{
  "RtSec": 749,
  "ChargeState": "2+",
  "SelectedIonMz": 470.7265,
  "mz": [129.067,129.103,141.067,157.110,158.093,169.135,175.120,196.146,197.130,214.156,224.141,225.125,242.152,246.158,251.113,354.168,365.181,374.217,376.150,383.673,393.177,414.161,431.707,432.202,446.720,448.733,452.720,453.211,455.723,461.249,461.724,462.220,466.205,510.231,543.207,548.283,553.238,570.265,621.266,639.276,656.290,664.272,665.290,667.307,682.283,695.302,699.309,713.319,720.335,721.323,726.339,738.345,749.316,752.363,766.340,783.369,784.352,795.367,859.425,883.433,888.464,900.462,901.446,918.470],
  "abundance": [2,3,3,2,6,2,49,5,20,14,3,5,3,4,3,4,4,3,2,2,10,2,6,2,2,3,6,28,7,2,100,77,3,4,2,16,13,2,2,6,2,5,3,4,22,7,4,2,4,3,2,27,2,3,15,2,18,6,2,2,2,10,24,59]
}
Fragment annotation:
- y1-H2O, 157.110
- y1-NH3, 158.093
- y1, 175.120
- a2, 214.156
- b2-H2O, 224.141
- b2-NH3, 225.125
- b2, 242.152
- y2, 246.158
- a3, 365.181
- y3, 374.217
- b3-NH3, 376.150
- b3, 393.177
- y4, 461.249
- precursor-H2O^2, 461.724
- precursor-NH3^2, 462.220
- y5, 548.283
- a6, 667.307
- y6-NH3, 682.283
- b6, 695.302
- y6, 699.309
- a7, 738.345
- b7-NH3, 749.316
- b7, 766.340
- y7-NH3, 795.367
Proposed peptide: QLESSQAR + a sodium ion in place of a proton (+21.982 Da) (site open) (confidence 90%)

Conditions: The sample was digested using trypsin. MS/MS on Orbitrap Exploris 480, fragmentation by HCD.